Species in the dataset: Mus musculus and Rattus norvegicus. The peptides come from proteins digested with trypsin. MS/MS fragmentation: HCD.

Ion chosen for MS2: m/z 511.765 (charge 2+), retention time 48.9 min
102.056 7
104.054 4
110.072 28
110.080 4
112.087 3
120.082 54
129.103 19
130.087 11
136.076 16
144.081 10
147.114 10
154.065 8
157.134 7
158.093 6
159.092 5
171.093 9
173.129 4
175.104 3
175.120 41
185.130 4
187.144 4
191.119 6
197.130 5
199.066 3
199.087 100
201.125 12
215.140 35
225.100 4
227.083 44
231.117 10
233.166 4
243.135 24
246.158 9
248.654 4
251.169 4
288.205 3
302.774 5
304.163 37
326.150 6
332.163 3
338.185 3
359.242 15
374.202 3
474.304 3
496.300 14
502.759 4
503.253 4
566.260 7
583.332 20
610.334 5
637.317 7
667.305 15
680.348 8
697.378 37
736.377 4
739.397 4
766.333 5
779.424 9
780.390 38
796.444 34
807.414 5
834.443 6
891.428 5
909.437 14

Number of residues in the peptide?
The peptide has 8 residues.

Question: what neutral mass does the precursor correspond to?
From (m/z − 1.00728) × 2 we get 1021.515 Da.

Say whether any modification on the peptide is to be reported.
No modifications to list.

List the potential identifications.
IELTFDER
P(correct): 99%

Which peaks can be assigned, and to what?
[(102.056, "imm. E"), (112.087, "imm. R-NH3"), (120.082, "imm. F"), (158.093, "y1-NH3"), (175.120, "y1"), (215.140, "a2"), (243.135, "b2"), (304.163, "y2"), (502.759, "precursor-H2O^2"), (503.253, "precursor-NH3^2"), (566.260, "y4"), (667.305, "y5"), (780.390, "y6"), (891.428, "y7-H2O"), (909.437, "y7")]